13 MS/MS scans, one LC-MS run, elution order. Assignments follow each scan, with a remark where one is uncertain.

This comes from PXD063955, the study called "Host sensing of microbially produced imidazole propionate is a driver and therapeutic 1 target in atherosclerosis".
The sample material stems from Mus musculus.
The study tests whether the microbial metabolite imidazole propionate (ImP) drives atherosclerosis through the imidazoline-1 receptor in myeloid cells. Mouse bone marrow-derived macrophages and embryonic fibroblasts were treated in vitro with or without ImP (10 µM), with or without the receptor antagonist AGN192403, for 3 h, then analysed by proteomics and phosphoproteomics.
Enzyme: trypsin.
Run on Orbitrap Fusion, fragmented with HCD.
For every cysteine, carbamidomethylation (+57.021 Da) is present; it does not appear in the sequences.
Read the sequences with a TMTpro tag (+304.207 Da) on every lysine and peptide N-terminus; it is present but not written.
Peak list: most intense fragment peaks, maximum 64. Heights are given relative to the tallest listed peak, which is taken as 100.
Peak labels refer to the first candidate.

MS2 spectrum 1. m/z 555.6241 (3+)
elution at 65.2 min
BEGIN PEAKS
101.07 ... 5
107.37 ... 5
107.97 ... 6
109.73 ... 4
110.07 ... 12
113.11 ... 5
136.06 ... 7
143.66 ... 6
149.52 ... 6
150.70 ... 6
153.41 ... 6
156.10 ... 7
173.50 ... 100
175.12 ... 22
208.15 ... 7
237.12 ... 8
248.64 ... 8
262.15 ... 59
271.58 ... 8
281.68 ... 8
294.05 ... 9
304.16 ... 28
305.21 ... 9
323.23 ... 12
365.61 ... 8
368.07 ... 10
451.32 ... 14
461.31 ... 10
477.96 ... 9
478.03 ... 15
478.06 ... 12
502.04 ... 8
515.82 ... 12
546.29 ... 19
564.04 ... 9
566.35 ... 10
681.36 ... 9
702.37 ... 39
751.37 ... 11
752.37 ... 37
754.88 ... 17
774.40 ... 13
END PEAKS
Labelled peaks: no ion series assigned
Best match: no confident match
Neutral mass: 1663.850 Da

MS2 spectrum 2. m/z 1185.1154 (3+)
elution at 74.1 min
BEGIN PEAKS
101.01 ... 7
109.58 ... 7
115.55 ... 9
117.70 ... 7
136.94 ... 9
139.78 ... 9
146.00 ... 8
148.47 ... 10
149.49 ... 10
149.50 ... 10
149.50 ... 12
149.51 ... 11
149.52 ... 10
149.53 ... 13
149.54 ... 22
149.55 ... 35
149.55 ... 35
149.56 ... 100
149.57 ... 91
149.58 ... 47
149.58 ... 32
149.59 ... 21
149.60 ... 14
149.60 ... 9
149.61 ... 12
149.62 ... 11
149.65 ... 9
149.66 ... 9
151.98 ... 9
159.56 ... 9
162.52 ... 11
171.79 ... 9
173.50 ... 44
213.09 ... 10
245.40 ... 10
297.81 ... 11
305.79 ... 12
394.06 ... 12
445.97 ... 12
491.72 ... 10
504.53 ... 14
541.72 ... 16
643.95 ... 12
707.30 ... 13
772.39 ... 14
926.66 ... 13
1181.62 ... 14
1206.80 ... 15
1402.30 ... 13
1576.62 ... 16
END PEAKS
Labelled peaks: no ion series assigned
Best match: not identified
Neutral mass: 3552.324 Da

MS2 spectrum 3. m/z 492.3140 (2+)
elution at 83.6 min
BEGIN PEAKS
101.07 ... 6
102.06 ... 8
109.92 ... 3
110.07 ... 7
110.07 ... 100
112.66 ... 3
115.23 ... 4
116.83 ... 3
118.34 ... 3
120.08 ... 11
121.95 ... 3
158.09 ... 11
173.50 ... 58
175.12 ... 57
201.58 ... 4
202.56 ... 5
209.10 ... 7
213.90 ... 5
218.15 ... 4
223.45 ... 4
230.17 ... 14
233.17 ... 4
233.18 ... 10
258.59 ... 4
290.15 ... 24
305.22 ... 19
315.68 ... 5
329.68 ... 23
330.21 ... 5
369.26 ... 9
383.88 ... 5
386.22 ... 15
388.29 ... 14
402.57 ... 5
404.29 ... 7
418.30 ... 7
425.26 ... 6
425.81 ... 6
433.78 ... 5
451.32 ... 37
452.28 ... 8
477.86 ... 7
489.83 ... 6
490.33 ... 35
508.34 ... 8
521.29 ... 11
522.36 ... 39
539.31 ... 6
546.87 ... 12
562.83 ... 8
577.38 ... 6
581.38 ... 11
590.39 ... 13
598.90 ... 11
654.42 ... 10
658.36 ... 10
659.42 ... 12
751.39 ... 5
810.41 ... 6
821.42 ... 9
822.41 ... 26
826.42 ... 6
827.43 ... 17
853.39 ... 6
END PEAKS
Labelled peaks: no ion series assigned
Best match: no confident match
Neutral mass: 982.613 Da

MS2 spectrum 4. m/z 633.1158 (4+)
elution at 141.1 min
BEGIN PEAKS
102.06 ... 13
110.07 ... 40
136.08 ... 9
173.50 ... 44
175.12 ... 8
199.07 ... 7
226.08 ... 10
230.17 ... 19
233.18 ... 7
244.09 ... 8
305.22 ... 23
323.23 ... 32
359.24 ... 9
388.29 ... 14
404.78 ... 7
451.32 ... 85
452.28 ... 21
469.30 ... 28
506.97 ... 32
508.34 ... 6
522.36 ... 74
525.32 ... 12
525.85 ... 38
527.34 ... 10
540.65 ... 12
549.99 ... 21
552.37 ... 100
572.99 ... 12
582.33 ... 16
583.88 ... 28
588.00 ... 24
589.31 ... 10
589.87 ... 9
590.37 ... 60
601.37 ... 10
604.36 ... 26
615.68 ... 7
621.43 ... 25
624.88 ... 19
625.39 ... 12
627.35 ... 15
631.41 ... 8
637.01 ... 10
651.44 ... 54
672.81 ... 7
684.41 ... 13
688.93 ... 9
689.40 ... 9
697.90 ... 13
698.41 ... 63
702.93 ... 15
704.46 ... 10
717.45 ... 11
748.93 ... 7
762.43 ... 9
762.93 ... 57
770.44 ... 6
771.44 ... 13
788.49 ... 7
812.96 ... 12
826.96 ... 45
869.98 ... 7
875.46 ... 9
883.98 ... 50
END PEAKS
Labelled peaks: no ion series assigned
Best match: no peptide assigned
Neutral mass: 2528.434 Da

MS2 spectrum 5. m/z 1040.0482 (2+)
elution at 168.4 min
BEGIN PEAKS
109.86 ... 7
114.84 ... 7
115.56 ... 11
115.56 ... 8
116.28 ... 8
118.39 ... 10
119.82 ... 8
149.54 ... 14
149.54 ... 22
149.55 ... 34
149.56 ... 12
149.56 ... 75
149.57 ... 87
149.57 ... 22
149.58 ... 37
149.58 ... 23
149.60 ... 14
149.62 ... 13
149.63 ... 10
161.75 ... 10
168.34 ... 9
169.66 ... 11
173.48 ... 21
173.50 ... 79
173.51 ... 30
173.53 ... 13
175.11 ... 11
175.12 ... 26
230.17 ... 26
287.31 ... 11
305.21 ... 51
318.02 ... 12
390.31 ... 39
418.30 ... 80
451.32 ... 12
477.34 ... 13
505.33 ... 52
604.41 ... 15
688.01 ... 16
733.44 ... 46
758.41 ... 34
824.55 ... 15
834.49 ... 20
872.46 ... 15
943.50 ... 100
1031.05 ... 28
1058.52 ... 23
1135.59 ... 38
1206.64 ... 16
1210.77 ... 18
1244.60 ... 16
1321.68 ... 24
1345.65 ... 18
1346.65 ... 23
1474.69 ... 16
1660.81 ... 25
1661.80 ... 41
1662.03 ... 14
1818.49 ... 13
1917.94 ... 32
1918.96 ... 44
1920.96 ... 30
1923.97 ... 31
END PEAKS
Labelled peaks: no ion series assigned
Best match: not identified
Neutral mass: 2078.082 Da

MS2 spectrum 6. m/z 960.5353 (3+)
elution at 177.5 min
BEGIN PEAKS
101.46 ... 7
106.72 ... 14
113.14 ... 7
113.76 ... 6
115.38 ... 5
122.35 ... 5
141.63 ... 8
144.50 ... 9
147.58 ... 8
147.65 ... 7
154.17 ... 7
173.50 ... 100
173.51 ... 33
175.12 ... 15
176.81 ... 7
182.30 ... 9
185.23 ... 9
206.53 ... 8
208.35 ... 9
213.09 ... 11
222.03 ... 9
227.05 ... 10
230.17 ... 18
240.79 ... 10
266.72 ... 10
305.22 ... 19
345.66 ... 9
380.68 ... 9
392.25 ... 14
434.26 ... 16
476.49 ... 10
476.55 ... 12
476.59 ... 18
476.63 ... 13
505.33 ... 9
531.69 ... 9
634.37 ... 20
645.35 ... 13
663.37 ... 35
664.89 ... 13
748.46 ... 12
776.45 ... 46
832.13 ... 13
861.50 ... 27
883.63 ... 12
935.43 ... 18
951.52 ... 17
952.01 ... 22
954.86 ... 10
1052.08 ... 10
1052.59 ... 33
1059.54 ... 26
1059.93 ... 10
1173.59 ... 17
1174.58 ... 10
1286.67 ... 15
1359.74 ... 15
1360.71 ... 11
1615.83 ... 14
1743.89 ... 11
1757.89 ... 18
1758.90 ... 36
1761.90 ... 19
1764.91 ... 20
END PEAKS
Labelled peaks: no ion series assigned
Best match: unassigned
Neutral mass: 2878.584 Da

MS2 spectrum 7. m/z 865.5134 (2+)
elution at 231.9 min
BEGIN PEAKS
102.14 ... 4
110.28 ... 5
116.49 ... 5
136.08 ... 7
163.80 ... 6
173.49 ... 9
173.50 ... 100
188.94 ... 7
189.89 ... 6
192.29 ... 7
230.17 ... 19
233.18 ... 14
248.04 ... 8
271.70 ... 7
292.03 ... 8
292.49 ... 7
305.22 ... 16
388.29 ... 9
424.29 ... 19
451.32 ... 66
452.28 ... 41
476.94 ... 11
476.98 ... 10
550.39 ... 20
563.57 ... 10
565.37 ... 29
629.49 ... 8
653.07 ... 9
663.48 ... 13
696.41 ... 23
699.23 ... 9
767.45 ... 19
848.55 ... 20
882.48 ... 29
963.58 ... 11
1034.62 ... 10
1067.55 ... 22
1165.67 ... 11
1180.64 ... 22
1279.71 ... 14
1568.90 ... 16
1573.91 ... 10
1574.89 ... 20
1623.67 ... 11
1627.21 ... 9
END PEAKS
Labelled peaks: no ion series assigned
Best match: none found
Neutral mass: 1729.012 Da

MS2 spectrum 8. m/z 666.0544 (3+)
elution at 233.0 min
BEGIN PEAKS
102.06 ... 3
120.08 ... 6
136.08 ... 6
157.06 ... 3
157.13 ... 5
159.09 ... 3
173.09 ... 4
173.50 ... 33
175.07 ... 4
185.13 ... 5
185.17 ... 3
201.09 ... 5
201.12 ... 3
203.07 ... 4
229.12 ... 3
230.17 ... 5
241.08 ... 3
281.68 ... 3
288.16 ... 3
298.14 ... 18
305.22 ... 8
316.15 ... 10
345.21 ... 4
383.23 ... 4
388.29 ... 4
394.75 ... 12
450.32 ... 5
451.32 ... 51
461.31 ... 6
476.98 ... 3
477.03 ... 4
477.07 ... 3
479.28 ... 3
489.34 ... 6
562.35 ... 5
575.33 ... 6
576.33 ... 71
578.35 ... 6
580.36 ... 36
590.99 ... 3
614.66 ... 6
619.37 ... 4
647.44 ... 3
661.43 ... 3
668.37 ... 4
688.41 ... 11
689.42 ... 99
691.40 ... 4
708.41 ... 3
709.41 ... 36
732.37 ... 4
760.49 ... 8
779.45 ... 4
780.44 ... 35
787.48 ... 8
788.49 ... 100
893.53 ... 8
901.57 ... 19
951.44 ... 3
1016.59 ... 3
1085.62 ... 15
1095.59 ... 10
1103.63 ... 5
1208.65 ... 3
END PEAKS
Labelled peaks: no ion series assigned
Best match: unknown
Neutral mass: 1995.141 Da

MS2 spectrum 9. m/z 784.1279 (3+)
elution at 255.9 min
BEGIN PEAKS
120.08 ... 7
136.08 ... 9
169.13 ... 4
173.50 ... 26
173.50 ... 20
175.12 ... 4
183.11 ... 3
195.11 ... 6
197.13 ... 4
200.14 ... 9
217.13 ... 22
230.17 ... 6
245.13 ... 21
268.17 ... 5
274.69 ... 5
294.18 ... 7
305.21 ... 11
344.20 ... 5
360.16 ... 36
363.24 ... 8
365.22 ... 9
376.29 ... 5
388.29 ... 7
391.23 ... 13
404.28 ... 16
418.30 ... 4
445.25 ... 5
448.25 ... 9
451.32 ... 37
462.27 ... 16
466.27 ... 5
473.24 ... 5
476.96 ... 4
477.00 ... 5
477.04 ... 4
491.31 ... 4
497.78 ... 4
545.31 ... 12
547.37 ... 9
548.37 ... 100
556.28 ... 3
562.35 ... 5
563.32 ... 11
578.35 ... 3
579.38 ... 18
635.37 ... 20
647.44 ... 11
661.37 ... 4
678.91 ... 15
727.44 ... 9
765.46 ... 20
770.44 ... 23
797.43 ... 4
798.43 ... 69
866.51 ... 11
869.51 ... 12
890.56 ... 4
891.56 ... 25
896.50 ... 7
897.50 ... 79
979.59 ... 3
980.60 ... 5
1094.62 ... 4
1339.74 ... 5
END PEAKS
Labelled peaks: no ion series assigned
Best match: unassigned
Neutral mass: 2349.362 Da

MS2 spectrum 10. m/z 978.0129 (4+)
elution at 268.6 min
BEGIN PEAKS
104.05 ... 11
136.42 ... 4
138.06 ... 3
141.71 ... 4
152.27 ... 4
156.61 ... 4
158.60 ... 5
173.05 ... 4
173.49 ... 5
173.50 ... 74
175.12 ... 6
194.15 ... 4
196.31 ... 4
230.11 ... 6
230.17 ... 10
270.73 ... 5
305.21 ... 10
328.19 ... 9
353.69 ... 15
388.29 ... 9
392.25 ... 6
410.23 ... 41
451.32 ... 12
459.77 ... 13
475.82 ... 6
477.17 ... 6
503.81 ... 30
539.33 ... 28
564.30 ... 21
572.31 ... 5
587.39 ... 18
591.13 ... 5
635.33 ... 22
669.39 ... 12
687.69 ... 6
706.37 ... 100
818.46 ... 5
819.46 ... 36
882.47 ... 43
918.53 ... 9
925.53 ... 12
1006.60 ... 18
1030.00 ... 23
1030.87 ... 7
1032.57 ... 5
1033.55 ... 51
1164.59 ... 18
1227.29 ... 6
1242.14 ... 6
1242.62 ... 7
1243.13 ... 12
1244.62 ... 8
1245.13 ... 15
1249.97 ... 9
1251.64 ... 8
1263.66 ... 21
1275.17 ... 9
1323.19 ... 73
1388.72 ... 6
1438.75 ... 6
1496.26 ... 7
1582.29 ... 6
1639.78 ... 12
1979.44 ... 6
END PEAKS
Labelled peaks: {"175.12": "y1 +R", "706.37": "b3 +THY", "353.69": "b3^2", "819.46": "b4 +I", "410.23": "b4^2", "918.53": "b5 +V", "459.77": "b5^2", "104.05": "M immonium"}
Best match: THYIVGYNLPSYEYLYNLGDQYALKM(+15.99)R [weak, 45%]
Neutral mass: 3908.022 Da

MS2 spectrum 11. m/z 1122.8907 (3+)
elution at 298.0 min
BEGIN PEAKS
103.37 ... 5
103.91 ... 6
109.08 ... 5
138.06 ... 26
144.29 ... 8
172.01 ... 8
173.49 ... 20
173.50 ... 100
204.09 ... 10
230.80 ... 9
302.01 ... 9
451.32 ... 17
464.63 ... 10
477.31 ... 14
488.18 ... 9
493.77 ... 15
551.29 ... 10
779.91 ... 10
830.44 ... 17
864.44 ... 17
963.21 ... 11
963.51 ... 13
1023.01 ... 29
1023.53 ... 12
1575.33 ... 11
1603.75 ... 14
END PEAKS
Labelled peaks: {"830.44": "y8", "493.77": "y9^2 +R", "551.29": "y10^2 +D", "1023.01": "y18^2", "864.44": "b5", "963.51": "b6 +V"}
Best match: TSNQEVPFDVPELWFGDDRPSLSPSSR [weak, 60%]
Neutral mass: 3365.650 Da

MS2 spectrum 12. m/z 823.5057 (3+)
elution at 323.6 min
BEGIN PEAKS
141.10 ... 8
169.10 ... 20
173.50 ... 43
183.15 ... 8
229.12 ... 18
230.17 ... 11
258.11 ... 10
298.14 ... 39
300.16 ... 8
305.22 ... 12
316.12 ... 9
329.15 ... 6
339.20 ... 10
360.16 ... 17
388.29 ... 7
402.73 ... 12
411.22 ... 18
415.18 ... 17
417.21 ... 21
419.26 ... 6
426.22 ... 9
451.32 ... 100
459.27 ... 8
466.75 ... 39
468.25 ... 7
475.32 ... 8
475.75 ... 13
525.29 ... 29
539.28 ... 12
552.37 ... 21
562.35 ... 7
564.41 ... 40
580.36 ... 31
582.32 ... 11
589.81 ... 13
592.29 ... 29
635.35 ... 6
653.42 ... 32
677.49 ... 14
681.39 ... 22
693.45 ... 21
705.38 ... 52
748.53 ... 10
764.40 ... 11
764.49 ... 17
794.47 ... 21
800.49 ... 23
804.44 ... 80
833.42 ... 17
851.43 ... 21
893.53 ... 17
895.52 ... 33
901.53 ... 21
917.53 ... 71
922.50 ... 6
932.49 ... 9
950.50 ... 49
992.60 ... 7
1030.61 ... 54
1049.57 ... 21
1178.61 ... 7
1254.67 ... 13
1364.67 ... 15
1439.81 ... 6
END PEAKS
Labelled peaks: {"451.32": "y1 +K", "564.41": "y2 +L", "693.45": "y3 +E", "764.49": "y4 +A", "681.39": "y10^2", "305.22": "whole tag"}
Best match: LRTKTPNTSPAELK [strong, 85%]
Theoretical neutral mass: 2467.4944 Da; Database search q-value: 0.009; Neutral mass: 2467.495 Da
Further peaks fit a co-eluting peptide: GLCESVVEADLVEALEK/3 at m/z 823.78, with b2 475.32, y2 580.36, b3 635.35, b4 764.40, b5 851.43, y5 893.53, b6 950.50, y6 992.60, b7 1049.57, b8 1178.61, b10 1364.67

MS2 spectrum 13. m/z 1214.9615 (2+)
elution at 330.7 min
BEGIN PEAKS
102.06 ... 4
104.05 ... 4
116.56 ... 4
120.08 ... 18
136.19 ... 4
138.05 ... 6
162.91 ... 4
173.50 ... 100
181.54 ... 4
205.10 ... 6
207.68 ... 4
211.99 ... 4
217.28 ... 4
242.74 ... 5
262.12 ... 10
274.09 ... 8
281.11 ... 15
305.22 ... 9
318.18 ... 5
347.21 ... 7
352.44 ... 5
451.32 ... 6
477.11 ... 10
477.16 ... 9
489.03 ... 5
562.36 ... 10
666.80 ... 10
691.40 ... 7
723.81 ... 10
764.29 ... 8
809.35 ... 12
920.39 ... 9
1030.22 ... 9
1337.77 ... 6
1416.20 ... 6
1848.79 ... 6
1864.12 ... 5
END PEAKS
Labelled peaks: no ion series assigned
Best match: no peptide assigned
Neutral mass: 2427.908 Da